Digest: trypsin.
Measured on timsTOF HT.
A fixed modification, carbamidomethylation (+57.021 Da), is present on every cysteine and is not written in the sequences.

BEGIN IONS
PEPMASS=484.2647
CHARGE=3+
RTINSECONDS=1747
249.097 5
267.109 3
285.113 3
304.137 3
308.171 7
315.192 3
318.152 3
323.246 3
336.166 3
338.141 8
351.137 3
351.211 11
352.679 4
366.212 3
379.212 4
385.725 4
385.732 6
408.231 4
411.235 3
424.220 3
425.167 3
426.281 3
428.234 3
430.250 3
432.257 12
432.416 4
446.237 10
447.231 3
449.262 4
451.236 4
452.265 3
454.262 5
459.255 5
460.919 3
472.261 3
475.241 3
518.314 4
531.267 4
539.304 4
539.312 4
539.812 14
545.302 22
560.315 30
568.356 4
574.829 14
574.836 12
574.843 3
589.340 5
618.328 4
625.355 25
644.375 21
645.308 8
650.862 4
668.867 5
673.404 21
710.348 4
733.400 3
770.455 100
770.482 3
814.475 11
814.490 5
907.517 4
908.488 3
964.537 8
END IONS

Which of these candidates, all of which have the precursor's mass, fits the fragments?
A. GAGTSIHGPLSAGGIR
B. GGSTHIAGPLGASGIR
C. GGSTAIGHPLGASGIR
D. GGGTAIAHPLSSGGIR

C, i.e. GGSTAIGHPLGASGIR.

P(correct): 99%
Ion assignments:
m/z 770.455: y8
m/z 560.315: y6
m/z 625.355: y13(2+)
m/z 673.404: y7
m/z 574.829: y12(2+)
m/z 432.257: y4
m/z 446.237: b10(2+)
m/z 964.537: y10
m/z 308.171: int(IGH)
m/z 385.732: y8(2+)
m/z 668.867: y14(2+)
m/z 454.262: y9(2+)
m/z 379.212: int(AIGH)
m/z 539.312: y11(2+)
m/z 907.517: y9